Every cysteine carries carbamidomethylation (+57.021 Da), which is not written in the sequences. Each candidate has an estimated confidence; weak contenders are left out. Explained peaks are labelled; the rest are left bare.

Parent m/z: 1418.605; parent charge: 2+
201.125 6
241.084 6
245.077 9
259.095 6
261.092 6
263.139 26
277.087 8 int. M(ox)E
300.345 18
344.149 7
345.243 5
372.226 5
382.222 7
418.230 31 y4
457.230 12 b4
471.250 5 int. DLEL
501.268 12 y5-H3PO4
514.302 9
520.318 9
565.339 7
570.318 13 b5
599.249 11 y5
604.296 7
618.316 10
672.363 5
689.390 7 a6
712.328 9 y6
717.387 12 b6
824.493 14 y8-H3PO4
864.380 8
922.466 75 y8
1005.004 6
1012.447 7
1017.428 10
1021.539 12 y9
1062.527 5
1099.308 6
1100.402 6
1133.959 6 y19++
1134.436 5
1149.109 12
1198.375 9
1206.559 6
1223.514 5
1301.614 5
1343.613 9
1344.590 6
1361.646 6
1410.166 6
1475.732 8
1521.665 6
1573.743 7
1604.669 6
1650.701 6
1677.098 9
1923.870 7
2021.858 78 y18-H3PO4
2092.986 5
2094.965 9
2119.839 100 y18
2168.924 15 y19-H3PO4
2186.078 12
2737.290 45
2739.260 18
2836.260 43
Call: VDLELFPS(ph)PDM(ox)ECADVPLLT(ph)PSSK
Certainty: 90%
Mods: phosphorylation on S8, oxidation on M11 and phosphorylation on T20 | Calculated mass: 2835.2037 Da | Explained intensity: 48% | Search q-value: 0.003 | Protein match: Protein C-ets-1 (ETS1, P14921) | Location: 19-42 | Protein's organism: Homo sapiens | Measured neutral mass: 2835.195 Da

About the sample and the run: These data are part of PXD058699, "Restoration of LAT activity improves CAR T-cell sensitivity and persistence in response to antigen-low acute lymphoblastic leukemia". Sample source (organism): Homo sapiens. The digesting enzyme was trypsin. The mass spectrometer was Q Exactive HF-X. These are deconvoluted peaks, so an ion of higher charge, the precursor included, can appear at its 1+ m/z.